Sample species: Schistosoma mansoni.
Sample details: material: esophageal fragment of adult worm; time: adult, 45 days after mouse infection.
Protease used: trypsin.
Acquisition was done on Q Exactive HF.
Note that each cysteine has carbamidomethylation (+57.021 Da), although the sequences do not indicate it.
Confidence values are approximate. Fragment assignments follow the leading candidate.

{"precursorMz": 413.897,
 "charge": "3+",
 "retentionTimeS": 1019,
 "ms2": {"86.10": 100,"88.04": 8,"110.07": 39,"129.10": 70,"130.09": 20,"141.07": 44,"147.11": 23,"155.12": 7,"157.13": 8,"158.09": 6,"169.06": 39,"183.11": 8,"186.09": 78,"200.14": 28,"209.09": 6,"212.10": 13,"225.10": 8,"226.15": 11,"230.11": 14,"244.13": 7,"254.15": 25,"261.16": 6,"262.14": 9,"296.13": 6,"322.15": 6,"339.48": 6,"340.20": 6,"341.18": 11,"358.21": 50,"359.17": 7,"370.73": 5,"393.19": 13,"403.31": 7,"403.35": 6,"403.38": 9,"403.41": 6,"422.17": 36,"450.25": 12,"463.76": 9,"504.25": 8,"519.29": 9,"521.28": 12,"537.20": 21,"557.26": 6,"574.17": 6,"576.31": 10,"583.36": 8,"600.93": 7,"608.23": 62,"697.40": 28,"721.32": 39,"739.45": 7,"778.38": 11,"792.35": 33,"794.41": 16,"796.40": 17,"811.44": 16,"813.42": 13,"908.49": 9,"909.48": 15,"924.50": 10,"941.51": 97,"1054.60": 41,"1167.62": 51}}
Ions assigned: y1 147.11 | y2 261.16 | y3 358.21 | y5 583.36 | y6 739.45 | y8 941.51 | y9 1054.60 | b2 186.09 | y1-H2O 129.10 | y1-NH3 130.09 | y2-NH3 244.13 | y3-H2O 340.20 | y3-NH3 341.18 | y9-NH3 2+ 519.29 | y10-NH3 2+ 576.31 | b2-NH3 169.06 | a2 158.09 | int SDR 359.17 | immonium L/I 86.10 | immonium D 88.04
Rank 1: ANISDRPKPNK (almost certain, 99%)
Formula: C52H90N18O17
Calculated monoisotopic mass: 1238.6731 Da
Share of listed intensity explained: 46%
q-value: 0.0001
Protein match: Voltage-dependent anion-selective channel protein 1 (G4VN15)
Protein positions: 41-51
Neutral mass: 1238.669 Da
Order not shown by the fragments: A1-N2, S4-D5, P7-K8
Further peaks fit a co-eluting peptide: KPSHAIADCDK [z=3] - b2 226.15 | y2 262.14 | y3 422.17 | b4 450.25 | b5 521.28 | y4 537.20 | y5 608.23 | y6 721.32 | y7 792.35